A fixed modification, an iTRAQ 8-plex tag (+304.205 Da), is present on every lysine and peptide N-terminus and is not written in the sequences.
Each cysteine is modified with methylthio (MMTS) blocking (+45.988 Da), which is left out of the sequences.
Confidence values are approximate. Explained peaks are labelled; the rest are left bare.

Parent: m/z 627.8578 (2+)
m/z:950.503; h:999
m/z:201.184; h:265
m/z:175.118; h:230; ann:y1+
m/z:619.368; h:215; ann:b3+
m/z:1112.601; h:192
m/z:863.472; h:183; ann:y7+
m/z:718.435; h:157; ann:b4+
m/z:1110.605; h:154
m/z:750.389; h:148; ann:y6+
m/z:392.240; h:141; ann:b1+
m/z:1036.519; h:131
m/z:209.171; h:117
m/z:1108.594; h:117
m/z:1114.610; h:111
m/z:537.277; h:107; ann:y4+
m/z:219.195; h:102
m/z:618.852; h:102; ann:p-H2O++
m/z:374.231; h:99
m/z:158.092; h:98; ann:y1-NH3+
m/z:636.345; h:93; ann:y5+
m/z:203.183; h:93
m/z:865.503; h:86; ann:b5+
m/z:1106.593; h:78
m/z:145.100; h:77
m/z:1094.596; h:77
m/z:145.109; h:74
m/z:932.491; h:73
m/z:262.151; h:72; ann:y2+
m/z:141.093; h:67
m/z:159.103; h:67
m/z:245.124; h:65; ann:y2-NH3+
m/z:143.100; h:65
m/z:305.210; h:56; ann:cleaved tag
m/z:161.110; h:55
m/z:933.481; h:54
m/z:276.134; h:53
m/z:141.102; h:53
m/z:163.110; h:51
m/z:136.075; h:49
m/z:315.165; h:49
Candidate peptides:
* SLNVFQSR [very high]
Modified residues: only the fixed ones
Formula: C48[13C]7H91N16[15N]O16
Calculated mass: 1253.7035 Da
Cleavages seen: 7 of 7
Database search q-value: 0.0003
Observed mass: 1253.701 Da
Order not shown by the fragments: none

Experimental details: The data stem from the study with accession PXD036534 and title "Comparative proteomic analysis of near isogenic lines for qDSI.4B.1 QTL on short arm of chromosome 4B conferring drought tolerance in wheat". Material from Triticum aestivum was analysed. Sample details: strain: near-isogenic line pair qDSI.4B.1-8; material: flag leaf; time: 7 days after anthesis; fraction: 8. The protease used was trypsin. Tandem mass spectra were obtained on Q Exactive HF.